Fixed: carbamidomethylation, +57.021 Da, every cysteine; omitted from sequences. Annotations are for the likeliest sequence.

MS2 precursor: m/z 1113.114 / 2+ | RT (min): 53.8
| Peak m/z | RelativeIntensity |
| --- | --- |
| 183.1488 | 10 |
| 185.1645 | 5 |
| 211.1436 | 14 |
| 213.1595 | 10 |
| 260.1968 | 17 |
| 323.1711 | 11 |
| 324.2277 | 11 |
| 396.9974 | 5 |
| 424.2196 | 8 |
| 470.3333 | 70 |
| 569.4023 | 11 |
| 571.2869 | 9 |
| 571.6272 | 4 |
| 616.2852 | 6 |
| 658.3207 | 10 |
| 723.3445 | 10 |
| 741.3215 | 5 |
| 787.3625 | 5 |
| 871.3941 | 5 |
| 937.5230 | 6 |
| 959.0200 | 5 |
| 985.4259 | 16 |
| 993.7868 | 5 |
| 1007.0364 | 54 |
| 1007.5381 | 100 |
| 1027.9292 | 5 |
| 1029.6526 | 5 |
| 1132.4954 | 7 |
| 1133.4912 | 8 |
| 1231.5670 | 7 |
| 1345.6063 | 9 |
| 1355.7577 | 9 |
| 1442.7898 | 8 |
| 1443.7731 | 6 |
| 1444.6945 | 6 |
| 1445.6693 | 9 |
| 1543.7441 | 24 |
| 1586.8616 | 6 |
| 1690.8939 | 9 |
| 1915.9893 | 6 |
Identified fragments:
260.20 → y2 +IK
470.33 → y4 +PI
569.40 → y5 +V
1355.76 → y12
1442.79 → y13 +S
1690.89 → y15 +TF
1007.04 → y18²⁺ +PPQ
213.16 → b2 +VL
185.16 → a2
323.17 → int(PPQ)
324.23 → int(PII)
424.22 → int(PPQT)
571.29 → int(PPQTF)
658.32 → int(PPQTFS)
1007.54 → y18²⁺ isotope
Peptide call: VLPPQTFSPDDFVNVVPIIK (good, 90%)
Modifications: none
Formula: C106H165N23O29
Calculated monoisotopic mass: 2224.2144 Da
Bond coverage: 7 of 19
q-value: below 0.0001
From protein: Clustered mitochondria protein homolog (CLU1, G0S6Y4)
Taxon: Chaetomium thermophilum
Order not fixed by the main ion series: V1-L2, P3-Q5, T6-F7, P9-V15, P17-I18, I19-K20

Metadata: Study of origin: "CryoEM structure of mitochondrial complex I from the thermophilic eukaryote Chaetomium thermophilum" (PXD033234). This sample is of Thermochaetoides thermophila origin. Conditions of this sample: material: purified mitochondrial complex I. Enzyme: trypsin. Spectra were recorded on Orbitrap Fusion Lumos using HCD fragmentation.